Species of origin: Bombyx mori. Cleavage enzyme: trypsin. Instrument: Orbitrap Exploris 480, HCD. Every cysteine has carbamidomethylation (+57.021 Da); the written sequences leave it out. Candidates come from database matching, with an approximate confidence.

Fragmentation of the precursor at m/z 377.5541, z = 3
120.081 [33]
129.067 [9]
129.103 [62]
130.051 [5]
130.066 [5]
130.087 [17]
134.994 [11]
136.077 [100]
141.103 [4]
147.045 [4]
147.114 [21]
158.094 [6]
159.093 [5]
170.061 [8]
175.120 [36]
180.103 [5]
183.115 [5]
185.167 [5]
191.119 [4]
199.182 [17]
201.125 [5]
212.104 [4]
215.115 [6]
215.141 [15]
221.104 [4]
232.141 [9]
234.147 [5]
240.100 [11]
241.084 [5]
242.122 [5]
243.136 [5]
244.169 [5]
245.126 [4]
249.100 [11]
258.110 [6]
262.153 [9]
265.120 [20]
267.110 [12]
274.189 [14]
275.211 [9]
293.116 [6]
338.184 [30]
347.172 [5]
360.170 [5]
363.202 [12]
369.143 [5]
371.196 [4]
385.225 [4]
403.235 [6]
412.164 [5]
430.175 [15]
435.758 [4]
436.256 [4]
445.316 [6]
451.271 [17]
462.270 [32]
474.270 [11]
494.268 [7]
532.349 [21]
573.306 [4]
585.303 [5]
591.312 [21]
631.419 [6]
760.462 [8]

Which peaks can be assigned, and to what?
y1+ +K	147.114
y2+ +K	275.211
y4+ +GL	445.316
y5+ +S	532.349
y6+ +V	631.419
y7+ +E	760.462
b2+ +LE	243.136
b3+ +Q	371.196
y1-H2O+	129.103
y1-NH3+	130.087
y8-H2O++	435.758
y8-NH3++	436.256
a2+	215.141

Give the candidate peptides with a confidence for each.
LEQEVSGLKK 99%

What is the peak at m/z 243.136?
m/z 243.136, ion b2+, the first 2 residues (LE), charge 1+.

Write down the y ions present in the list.
y1, y2, y4, y5, y6 and y7.

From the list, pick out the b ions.
b2 and b3.

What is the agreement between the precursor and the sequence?
From the calculated m/z, 377.5520, an error of +5.5 ppm follows.